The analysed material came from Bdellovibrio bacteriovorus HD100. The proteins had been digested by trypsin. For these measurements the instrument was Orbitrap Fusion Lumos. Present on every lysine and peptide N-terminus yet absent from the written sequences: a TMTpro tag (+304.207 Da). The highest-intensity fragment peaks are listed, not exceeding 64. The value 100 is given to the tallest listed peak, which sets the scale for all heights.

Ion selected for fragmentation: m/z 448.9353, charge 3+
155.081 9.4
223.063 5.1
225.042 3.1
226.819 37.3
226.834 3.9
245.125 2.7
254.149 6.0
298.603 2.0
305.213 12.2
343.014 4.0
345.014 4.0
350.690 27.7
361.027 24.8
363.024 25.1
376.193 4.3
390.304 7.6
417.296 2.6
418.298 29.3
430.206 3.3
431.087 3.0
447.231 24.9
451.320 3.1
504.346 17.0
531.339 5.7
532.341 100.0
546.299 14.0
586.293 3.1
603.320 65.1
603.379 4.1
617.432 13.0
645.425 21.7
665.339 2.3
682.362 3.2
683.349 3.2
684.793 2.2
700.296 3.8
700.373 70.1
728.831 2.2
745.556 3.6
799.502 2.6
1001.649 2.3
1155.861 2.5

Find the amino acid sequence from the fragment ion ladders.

With a charge of 3+, the precursor at m/z 448.9353 amounts to 1343.784 Da as a neutral molecule.

Reading from the C-terminal end, the y series starts at water plus a proton (19.018):
y 376.193: +357.175 = an unresolved gap
y 447.231: +71.038 = A
y 546.299: +99.068 = V
y 603.320: +57.021 = G
y 700.373: +97.053 = P
Delta mass, final y ion to intact peptide (MH+): 644.42 = an unresolved gap

b ladder from the N-terminus, baseline proton = 1.007:
b1 418.298: +417.291 = L/I with the terminal +304.21
b2 532.341: +114.043 = N
b3 645.425: +113.084 = L/I
b5 799.502: +154.077 = a gap, perhaps G + P

Combined: LNLPGVA{357.175}. These steps give only the mass of each gap. Read L as L or I.

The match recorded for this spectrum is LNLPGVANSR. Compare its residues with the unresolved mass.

NSR weighs 357.176, for the gap of 357.175.
Peptide mass: 1343.785 Da (calculated).

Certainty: high
Identified fragments: {"internal PG": 155.081, "y2-NH3": 245.125, "internal PGV": 254.149, "cleaved tag": 305.213, "y7++": 350.690, "y3": 376.193, "a1": 390.304, "b1": 418.298, "y4-NH3": 430.206, "y4": 447.231, "a2": 504.346, "b2": 532.341, "y5": 546.299, "y6-NH3": 586.293, "y6": 603.320, "a3": 617.432, "b3": 645.425, "y7-H2O": 682.362, "y7-NH3": 683.349, "y7": 700.373, "b5": 799.502}